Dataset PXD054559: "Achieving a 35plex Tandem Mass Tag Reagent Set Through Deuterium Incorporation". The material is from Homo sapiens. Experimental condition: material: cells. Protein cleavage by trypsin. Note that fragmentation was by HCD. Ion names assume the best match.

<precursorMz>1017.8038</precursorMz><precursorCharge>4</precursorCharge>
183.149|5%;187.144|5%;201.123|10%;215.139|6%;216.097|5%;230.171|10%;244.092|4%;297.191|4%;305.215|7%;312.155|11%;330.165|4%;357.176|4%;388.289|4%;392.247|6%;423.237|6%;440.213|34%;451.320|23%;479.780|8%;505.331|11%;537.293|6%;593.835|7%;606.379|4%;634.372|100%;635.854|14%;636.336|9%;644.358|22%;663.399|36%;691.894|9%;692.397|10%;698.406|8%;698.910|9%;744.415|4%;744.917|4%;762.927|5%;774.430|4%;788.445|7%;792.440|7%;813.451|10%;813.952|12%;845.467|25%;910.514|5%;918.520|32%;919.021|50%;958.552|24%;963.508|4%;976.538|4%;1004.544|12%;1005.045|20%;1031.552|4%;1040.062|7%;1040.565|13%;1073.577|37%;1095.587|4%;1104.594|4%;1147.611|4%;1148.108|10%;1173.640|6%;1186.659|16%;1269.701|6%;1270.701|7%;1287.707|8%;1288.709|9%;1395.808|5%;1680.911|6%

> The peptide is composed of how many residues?
Peptide length = 31 residues.

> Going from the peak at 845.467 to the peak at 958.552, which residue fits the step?
The distance between the peaks is 113.085, which fits the residue mass of leucine or isoleucine (L/I), 113.084.

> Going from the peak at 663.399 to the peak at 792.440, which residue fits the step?
Subtraction gives 129.041, which matches the residue mass of glutamate (E) (129.043).

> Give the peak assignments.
{"IT-CO internal": 187.144, "LS internal": 201.123, "IT internal": 215.139, "SQ internal": 216.097, "AGD internal": 244.092, "cleaved tag": 305.215, "DIT-H2O internal": 312.155, "DIT internal": 330.165, "b(1)": 392.247, "PGGID internal": 440.213, "y(1)": 451.320, "b(2)": 505.331, "a(3)": 606.379, "b(3)": 634.372, "y(3)": 663.399, "y(7)++": 698.406, "y(7)++ iso1": 698.910, "y(8)++": 762.927, "y(4)-H2O": 774.430, "b(5)": 788.445, "y(4)": 792.440, "y(9)++": 813.451, "y(9)++ iso1": 813.952, "b(6)": 845.467, "y(11)++": 918.520, "y(11)++ iso1": 919.021, "b(7)": 958.552, "y(13)++": 1004.544, "y(13)++ iso1": 1005.045, "y(14)-NH3++": 1031.552, "y(14)++": 1040.062, "y(14)++ iso1": 1040.565, "b(8)": 1073.577, "y(15)-NH3++": 1095.587, "y(16)++": 1147.611, "y(16)++ iso1": 1148.108, "b(9)": 1186.659, "b(10)-H2O": 1269.701, "b(10)-H2O iso1": 1270.701, "b(10)": 1287.707, "b(10) iso1": 1288.709, "y(7)": 1395.808}

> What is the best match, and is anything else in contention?
[TMTpro]-SIEPGGIDITLSSSLSQAGDPITEGNK[TMTpro]EPDK[TMTpro]
Match confidence: firm, 99%

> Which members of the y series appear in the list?
y1, y3, y4, y7, y8, y9, y11, y13, y14 and y16.